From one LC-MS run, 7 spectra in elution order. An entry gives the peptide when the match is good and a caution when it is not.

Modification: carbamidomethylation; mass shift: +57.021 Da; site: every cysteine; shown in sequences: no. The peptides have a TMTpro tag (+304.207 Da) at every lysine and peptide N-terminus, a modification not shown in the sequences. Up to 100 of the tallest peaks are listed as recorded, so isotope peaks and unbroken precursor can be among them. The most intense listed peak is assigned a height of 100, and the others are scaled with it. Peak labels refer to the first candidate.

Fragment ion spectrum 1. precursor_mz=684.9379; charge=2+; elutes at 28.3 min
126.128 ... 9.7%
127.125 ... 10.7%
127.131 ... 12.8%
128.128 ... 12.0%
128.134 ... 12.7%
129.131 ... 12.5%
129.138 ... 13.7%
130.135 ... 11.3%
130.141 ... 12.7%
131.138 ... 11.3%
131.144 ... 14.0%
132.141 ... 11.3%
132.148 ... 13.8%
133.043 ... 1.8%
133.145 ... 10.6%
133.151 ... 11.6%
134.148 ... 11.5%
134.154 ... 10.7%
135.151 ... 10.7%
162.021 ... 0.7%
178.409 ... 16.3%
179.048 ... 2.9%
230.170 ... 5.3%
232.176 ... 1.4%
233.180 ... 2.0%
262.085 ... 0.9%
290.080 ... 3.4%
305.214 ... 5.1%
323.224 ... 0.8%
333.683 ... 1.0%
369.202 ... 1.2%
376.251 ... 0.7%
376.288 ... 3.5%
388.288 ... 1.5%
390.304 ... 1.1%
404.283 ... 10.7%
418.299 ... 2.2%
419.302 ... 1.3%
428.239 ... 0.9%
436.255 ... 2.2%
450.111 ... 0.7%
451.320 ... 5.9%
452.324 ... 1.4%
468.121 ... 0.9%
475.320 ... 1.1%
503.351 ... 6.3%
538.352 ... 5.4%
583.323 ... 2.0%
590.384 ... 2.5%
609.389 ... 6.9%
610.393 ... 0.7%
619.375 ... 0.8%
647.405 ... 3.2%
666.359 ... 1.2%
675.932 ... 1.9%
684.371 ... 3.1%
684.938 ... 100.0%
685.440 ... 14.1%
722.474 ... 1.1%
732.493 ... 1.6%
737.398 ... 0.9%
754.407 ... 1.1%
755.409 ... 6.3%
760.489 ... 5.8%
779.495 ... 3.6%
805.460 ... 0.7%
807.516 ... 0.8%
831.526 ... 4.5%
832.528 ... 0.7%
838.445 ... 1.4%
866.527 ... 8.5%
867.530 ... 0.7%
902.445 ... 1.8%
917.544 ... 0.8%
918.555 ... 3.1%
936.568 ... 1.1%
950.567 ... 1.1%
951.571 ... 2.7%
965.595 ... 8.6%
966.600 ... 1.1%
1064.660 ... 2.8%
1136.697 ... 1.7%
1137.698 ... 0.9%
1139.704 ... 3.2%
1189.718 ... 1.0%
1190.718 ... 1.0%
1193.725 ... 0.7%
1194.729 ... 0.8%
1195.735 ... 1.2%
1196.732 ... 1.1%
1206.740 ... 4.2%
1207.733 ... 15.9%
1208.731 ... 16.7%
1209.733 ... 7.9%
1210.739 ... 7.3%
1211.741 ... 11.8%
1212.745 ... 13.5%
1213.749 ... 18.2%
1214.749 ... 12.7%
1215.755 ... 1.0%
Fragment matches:
126.128 → reporter
127.125 → reporter
127.131 → reporter
128.128 → reporter
128.134 → reporter
129.131 → reporter
129.138 → reporter
130.135 → reporter
130.141 → reporter
131.138 → reporter
131.144 → reporter
132.141 → reporter
132.148 → reporter
133.145 → reporter
133.151 → reporter
134.148 → reporter
134.154 → reporter
135.151 → reporter
305.214 → cleaved tag
376.288 → a1
404.283 → b1
451.320 → y1
452.324 → y1 isotope
503.351 → b2
538.352 → y2
590.384 → b3
609.389 → y3
610.393 → y3 isotope
647.405 → b4
675.932 → p-H2O++
684.938 → p++
685.440 → p++ isotope
722.474 → y4
732.493 → a5
760.489 → b5
779.495 → y5
831.526 → b6
832.528 → b6 isotope
866.527 → y6
867.530 → y6 isotope
918.555 → b7
965.595 → y7
966.600 → y7 isotope
Rank 1: VVSGIASK
Estimated confidence: 99%
Modified residues: only the fixed ones
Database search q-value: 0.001

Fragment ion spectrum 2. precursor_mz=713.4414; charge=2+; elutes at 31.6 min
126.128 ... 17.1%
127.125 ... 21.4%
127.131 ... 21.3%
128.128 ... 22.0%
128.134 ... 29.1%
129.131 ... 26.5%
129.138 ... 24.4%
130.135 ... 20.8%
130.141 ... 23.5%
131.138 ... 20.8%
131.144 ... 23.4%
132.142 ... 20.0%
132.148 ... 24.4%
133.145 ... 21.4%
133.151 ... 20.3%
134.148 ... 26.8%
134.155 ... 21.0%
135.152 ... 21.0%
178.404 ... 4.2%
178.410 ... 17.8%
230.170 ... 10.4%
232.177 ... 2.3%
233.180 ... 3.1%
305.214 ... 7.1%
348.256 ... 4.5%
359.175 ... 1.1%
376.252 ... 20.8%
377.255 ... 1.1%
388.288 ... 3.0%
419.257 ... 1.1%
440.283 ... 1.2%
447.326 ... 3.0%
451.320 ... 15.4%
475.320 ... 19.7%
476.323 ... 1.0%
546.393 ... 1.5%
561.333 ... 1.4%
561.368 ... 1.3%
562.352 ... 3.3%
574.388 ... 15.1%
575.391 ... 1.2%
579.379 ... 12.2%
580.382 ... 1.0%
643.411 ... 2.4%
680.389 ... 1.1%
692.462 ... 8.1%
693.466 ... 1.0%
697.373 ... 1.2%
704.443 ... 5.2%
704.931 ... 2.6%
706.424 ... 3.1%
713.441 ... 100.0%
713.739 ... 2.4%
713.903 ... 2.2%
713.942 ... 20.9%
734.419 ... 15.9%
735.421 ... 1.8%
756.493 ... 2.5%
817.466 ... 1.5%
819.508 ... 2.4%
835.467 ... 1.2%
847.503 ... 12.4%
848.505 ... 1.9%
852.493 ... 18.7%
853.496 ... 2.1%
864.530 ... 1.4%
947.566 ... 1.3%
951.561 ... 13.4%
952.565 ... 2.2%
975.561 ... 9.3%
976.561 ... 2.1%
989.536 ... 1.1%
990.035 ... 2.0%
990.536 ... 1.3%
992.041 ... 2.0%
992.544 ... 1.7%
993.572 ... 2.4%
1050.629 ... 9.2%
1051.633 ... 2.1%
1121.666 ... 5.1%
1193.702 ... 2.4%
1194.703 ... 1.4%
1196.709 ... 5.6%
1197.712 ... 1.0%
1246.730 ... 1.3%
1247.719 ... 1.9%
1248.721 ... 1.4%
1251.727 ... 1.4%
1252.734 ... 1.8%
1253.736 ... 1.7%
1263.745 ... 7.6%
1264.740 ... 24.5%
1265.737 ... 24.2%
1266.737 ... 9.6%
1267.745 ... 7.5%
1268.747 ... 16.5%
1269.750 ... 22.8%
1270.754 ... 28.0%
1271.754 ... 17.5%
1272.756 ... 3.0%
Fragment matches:
126.128 → reporter
127.125 → reporter
127.131 → reporter
128.128 → reporter
128.134 → reporter
129.131 → reporter
129.138 → reporter
130.135 → reporter
130.141 → reporter
131.138 → reporter
131.144 → reporter
132.142 → reporter
132.148 → reporter
133.145 → reporter
133.151 → reporter
134.148 → reporter
134.155 → reporter
135.152 → reporter
305.214 → cleaved tag
348.256 → a1
359.175 → internal-VVC
376.252 → b1
377.255 → b1 isotope
447.326 → a2
451.320 → y1
475.320 → b2
476.323 → b2 isotope
546.393 → a3
561.368 → y2-H2O
562.352 → y2-NH3
574.388 → b3
575.391 → b3 isotope
579.379 → y2
580.382 → y2 isotope
692.462 → y3
693.466 → y3 isotope
704.443 → p-H2O++
704.931 → p-NH3++
706.424 → a4
713.441 → p++
713.942 → p++ isotope
734.419 → b4
735.421 → b4 isotope
819.508 → a5
835.467 → y4-NH3
847.503 → b5
848.505 → b5 isotope
852.493 → y4
853.496 → y4 isotope
947.566 → a6
951.561 → y5
952.565 → y5 isotope
975.561 → b6
976.561 → b6 isotope
1050.629 → y6
1051.633 → y6 isotope
Rank 1: AVVCIQK
Estimated confidence: 99%
Modified residues: only the fixed ones
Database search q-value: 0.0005

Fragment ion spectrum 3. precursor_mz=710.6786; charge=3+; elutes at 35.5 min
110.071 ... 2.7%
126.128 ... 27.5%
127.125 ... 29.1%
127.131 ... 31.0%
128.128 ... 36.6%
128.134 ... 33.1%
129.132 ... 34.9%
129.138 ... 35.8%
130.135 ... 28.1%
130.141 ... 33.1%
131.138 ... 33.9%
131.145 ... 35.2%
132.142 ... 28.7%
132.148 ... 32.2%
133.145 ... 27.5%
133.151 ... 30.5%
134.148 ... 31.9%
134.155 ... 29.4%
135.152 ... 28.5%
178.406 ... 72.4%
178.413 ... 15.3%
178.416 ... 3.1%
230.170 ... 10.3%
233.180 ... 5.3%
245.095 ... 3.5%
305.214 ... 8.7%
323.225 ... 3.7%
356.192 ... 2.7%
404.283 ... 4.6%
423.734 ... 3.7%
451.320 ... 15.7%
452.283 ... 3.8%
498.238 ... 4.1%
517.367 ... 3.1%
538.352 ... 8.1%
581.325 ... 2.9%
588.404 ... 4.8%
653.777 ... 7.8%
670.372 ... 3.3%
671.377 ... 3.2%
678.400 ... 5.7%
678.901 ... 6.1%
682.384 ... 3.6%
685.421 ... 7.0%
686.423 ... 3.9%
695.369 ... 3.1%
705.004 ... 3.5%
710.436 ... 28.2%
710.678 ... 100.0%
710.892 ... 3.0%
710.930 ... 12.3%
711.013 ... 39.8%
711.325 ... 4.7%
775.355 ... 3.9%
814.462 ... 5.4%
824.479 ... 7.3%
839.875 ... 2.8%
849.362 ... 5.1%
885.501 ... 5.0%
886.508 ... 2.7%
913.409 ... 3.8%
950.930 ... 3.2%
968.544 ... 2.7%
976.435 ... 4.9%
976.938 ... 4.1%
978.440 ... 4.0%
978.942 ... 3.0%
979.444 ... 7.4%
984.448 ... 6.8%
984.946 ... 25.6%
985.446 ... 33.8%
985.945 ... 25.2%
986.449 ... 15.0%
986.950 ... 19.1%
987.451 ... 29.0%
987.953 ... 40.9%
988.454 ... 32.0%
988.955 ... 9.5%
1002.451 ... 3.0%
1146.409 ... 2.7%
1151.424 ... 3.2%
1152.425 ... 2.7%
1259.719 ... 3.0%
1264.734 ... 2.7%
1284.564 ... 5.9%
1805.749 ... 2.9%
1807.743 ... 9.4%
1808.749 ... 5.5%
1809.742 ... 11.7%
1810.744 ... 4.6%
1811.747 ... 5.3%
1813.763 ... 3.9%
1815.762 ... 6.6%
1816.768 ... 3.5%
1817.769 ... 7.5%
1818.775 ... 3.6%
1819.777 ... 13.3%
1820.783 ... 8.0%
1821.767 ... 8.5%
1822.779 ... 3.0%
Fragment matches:
126.128 → reporter
127.125 → reporter
127.131 → reporter
128.128 → reporter
128.134 → reporter
129.132 → reporter
129.138 → reporter
130.135 → reporter
130.141 → reporter
131.138 → reporter
131.145 → reporter
132.142 → reporter
132.148 → reporter
133.145 → reporter
133.151 → reporter
134.148 → reporter
134.155 → reporter
135.152 → reporter
305.214 → cleaved tag
451.320 → y1
452.283 → b1
581.325 → b2
695.369 → b3
705.004 → p-NH3+++
710.678 → p+++
711.013 → p+++ isotope
775.355 → y12++
824.479 → y6
839.875 → y13++
Rank 1: FENWGACDGGTGTK, carrying a sodium ion in place of a proton (+21.982 Da) at an undetermined site
Estimated confidence: 40%

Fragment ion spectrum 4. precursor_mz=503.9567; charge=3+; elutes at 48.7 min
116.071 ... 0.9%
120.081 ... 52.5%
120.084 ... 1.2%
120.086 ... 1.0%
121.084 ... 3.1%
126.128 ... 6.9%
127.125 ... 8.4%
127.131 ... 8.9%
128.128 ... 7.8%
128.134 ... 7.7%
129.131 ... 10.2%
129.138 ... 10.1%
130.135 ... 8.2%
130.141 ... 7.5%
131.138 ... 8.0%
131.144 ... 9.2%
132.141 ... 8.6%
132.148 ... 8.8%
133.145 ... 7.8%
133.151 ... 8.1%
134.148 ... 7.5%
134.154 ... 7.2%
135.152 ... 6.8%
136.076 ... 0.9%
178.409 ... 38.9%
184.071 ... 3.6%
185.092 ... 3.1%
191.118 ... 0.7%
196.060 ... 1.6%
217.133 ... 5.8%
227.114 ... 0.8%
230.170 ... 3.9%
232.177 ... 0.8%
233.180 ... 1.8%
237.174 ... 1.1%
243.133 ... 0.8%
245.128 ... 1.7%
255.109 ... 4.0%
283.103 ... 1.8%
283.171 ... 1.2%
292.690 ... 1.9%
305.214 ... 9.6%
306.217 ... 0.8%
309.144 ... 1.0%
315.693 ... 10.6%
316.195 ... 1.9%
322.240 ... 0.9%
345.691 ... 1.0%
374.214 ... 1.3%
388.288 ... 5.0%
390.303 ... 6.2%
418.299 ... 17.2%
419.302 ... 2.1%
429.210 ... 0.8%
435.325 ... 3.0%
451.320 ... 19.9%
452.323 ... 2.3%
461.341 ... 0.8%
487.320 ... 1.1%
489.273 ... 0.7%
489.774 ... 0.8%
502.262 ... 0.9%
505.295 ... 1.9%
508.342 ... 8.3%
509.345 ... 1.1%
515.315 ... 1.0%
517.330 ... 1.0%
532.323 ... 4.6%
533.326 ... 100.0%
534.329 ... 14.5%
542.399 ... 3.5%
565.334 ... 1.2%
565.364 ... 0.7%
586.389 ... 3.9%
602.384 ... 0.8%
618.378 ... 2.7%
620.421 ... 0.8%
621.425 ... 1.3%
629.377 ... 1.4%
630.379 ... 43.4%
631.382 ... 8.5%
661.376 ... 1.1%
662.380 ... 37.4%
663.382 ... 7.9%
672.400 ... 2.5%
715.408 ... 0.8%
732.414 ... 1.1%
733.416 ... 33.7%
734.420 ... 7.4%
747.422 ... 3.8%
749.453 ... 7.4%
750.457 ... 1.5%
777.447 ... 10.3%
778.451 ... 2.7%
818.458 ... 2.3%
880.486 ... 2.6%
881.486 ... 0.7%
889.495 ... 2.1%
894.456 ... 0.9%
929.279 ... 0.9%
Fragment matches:
120.081 → imm F
121.084 → imm F isotope
126.128 → reporter
127.125 → reporter
127.131 → reporter
128.128 → reporter
128.134 → reporter
129.131 → reporter
129.138 → reporter
130.135 → reporter
130.141 → reporter
131.138 → reporter
131.144 → reporter
132.141 → reporter
132.148 → reporter
133.145 → reporter
133.151 → reporter
134.148 → reporter
134.154 → reporter
135.152 → reporter
217.133 → internal-PF-CO
245.128 → internal-PF
283.103 → internal-AD(-h2o)GG
305.214 → cleaved tag
306.217 → cleaved tag isotope
390.303 → a1
418.299 → b1
419.302 → b1 isotope
451.320 → y1
452.323 → y1 isotope
489.273 → y7++
489.774 → y7++ isotope
508.342 → y2
509.345 → y2 isotope
515.315 → b2-H2O
533.326 → b2
534.329 → b2 isotope
565.364 → y3
602.384 → a3
630.379 → b3
631.382 → b3 isotope
662.380 → y4
663.382 → y4 isotope
715.408 → y5-H2O
733.416 → y5
734.420 → y5 isotope
749.453 → a4
750.457 → a4 isotope
777.447 → b4
778.451 → b4 isotope
880.486 → y6
881.486 → y6 isotope
Rank 1: LDPFAD(-h2o)GGK
Estimated confidence: 90%
Modified residues: dehydration on D6
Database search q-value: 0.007

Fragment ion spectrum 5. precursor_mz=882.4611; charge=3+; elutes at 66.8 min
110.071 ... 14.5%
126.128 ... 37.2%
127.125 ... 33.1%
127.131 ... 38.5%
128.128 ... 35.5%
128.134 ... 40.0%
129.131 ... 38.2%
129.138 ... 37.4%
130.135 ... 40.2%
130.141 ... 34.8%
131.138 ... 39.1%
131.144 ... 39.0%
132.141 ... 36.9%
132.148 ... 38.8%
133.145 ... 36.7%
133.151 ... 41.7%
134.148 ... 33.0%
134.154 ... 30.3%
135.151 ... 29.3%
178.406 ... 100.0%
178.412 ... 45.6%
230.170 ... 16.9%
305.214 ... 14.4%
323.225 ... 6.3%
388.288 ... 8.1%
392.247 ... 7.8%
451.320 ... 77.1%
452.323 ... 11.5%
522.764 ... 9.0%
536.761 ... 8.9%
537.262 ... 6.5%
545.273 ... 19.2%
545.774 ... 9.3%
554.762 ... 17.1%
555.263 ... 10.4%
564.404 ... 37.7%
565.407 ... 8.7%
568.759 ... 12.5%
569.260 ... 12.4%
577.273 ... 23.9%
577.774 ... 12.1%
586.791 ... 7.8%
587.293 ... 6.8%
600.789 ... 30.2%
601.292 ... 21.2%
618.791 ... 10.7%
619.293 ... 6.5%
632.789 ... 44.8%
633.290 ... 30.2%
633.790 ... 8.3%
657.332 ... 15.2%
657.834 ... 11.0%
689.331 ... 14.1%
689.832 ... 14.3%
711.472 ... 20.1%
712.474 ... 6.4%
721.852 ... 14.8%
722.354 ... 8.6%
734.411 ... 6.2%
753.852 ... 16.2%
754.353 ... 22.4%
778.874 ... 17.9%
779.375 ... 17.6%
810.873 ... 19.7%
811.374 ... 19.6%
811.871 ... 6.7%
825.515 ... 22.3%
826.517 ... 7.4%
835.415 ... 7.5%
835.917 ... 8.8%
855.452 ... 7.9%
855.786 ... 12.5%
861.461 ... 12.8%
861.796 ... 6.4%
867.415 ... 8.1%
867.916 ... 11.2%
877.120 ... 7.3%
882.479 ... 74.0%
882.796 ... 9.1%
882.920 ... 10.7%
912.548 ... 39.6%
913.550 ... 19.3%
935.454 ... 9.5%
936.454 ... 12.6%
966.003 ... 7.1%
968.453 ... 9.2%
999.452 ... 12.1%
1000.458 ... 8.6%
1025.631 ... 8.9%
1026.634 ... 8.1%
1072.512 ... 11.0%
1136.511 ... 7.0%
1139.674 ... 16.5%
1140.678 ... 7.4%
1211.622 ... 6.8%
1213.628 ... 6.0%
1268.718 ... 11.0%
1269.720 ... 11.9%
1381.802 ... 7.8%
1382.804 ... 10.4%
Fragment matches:
110.071 → imm H
126.128 → reporter
127.125 → reporter
127.131 → reporter
128.128 → reporter
128.134 → reporter
129.131 → reporter
129.138 → reporter
130.135 → reporter
130.141 → reporter
131.138 → reporter
131.144 → reporter
132.141 → reporter
132.148 → reporter
133.145 → reporter
133.151 → reporter
134.148 → reporter
134.154 → reporter
135.151 → reporter
305.214 → cleaved tag
392.247 → b1
451.320 → y1
452.323 → y1 isotope
564.404 → y2
565.407 → y2 isotope
568.759 → b6++
569.260 → b6++ isotope
632.789 → b7++
633.290 → b7++ isotope
633.790 → b7++ 2nd isotope
689.331 → b8++
689.832 → b8++ isotope
711.472 → y3
712.474 → y3 isotope
753.852 → b9++
754.353 → b9++ isotope
810.873 → b10++
811.374 → b10++ isotope
811.871 → b10++ 2nd isotope
825.515 → y4
826.517 → y4 isotope
867.415 → b11++
867.916 → b11++ isotope
912.548 → y5
913.550 → y5 isotope
935.454 → b5-CH4SO
999.452 → b5
1000.458 → b5 isotope
1025.631 → y6
1026.634 → y6 isotope
1072.512 → b6-CH4SO
1136.511 → b6
1139.674 → y7
1140.678 → y7 isotope
1268.718 → y8
1269.720 → y8 isotope
1381.802 → y9
1382.804 → y9 isotope
Rank 1: SM(ox)QNW(diox)HQLENLSNFIK
Estimated confidence: 90%
Modified residues: oxidation on M2 and dioxidation on W5
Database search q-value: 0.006

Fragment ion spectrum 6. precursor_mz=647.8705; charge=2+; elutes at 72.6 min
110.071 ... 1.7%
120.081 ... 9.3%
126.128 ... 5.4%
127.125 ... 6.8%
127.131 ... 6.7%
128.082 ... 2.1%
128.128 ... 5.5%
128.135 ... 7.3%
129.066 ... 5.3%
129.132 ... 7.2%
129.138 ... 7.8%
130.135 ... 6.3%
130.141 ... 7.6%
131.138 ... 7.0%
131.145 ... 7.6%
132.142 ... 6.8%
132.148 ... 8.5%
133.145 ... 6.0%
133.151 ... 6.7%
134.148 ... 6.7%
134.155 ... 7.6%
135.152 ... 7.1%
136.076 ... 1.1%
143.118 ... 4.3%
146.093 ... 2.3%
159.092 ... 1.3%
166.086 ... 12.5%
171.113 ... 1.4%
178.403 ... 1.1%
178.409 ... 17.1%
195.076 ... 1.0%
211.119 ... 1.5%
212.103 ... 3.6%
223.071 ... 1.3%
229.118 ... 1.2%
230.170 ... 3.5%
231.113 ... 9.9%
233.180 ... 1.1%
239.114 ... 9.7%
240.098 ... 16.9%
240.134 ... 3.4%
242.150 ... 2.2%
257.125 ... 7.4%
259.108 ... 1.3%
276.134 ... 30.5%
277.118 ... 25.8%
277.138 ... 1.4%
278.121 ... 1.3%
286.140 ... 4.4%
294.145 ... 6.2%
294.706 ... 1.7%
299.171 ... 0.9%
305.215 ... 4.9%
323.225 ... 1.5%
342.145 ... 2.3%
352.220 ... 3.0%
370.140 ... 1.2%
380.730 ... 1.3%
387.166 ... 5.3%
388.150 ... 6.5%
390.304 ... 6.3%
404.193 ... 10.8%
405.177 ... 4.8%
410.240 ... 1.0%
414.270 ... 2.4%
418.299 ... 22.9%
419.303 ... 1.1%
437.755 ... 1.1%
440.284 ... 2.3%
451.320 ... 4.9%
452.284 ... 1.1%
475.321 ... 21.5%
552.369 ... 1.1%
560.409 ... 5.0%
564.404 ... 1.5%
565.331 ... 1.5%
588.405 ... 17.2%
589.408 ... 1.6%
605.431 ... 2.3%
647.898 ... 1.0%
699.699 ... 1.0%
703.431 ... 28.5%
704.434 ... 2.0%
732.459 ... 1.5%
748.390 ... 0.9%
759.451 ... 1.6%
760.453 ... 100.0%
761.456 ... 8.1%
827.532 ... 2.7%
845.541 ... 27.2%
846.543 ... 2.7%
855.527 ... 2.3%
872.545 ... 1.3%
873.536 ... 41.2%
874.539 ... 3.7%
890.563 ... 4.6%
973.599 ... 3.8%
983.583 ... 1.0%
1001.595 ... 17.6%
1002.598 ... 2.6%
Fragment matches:
120.081 → imm F
126.128 → reporter
127.125 → reporter
127.131 → reporter
128.128 → reporter
128.135 → reporter
129.132 → reporter
129.138 → reporter
130.135 → reporter
130.141 → reporter
131.138 → reporter
131.145 → reporter
132.142 → reporter
132.148 → reporter
133.145 → reporter
133.151 → reporter
134.148 → reporter
134.155 → reporter
135.152 → reporter
143.118 → internal-GI-CO
166.086 → y1
171.113 → internal-GI
229.118 → internal-ID
242.150 → internal-IQ
257.125 → internal-QQ
276.134 → y2-H2O
277.118 → y2-NH3
277.138 → y2-H2O isotope
278.121 → y2-NH3 isotope
286.140 → internal-GID
294.145 → y2
299.171 → internal-GIQ
305.215 → cleaved tag
390.304 → a1
404.193 → y3-H2O
405.177 → y3-NH3
418.299 → b1
419.303 → b1 isotope
475.321 → b2
560.409 → a3
588.405 → b3
589.408 → b3 isotope
703.431 → b4
704.434 → b4 isotope
732.459 → a5
760.453 → b5
761.456 → b5 isotope
845.541 → a6
846.543 → a6 isotope
855.527 → b6-H2O
873.536 → b6
874.539 → b6 isotope
973.599 → a7
983.583 → b7-H2O
1001.595 → b7
1002.598 → b7 isotope
Rank 1: IGIDGIQQF
Estimated confidence: 99%
Modified residues: only the fixed ones
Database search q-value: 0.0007

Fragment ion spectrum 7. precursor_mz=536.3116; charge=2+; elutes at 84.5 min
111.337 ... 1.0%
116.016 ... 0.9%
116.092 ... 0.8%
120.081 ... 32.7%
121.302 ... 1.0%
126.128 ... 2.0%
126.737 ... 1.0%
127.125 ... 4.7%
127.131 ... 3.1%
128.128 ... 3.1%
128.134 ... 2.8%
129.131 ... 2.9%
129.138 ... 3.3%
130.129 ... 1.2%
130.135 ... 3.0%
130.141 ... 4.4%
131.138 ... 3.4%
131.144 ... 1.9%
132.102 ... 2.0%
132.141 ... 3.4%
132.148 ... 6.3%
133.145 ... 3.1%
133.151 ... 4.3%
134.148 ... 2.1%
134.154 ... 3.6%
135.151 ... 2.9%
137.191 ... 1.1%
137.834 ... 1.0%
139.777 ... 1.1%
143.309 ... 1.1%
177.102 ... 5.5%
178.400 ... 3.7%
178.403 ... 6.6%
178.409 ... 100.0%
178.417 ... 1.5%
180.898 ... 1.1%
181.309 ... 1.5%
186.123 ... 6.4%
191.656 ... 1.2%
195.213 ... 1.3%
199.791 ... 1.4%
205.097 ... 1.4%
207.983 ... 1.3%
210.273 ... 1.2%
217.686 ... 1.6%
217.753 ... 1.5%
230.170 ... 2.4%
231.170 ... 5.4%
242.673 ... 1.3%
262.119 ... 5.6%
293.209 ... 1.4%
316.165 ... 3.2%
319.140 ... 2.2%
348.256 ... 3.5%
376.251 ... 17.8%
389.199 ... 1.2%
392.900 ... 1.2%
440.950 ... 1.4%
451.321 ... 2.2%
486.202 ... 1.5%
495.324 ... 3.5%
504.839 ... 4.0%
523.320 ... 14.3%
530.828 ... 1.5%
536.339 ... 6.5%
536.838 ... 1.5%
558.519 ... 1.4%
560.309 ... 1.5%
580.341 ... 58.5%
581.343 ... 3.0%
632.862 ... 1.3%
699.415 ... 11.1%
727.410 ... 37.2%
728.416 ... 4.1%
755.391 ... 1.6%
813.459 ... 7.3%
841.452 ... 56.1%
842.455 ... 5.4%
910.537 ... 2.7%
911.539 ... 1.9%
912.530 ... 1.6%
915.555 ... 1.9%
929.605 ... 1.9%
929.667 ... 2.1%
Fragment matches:
120.081 → imm F
126.128 → reporter
127.125 → reporter
127.131 → reporter
128.128 → reporter
128.134 → reporter
129.131 → reporter
129.138 → reporter
130.129 → reporter
130.135 → reporter
130.141 → reporter
131.138 → reporter
131.144 → reporter
132.141 → reporter
132.148 → reporter
133.145 → reporter
133.151 → reporter
134.148 → reporter
134.154 → reporter
135.151 → reporter
177.102 → internal-FG-CO
205.097 → internal-FG
231.170 → y2
262.119 → internal-FN
319.140 → internal-GFN
348.256 → a1
376.251 → b1
495.324 → a2
523.320 → b2
580.341 → b3
581.343 → b3 isotope
699.415 → a4
727.410 → b4
728.416 → b4 isotope
813.459 → a5
841.452 → b5
842.455 → b5 isotope
Rank 1: AFGFNVI
Estimated confidence: 55%
Runners-up: AFGFNVL (confidence 30%)
Leucine and isoleucine cannot be told apart here.

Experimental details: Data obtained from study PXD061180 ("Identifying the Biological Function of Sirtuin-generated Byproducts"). Sample from Homo sapiens. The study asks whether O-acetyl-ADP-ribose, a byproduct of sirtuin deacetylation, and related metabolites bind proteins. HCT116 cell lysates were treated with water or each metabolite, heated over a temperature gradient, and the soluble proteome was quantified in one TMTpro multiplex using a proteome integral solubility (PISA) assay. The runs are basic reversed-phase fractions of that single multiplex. Experimental condition: strain: HCT116; material: cell lysate; extract: soluble fraction after 48-58 °C heat gradient; multiplexed treatments: water control, O-acetyl-ADP-ribose, ADP-ribose, nicotinamide, NAD, AMP (1 mM each). Enzyme used for proteolysis: trypsin. Data were collected with HCD fragmentation on Orbitrap Fusion Lumos.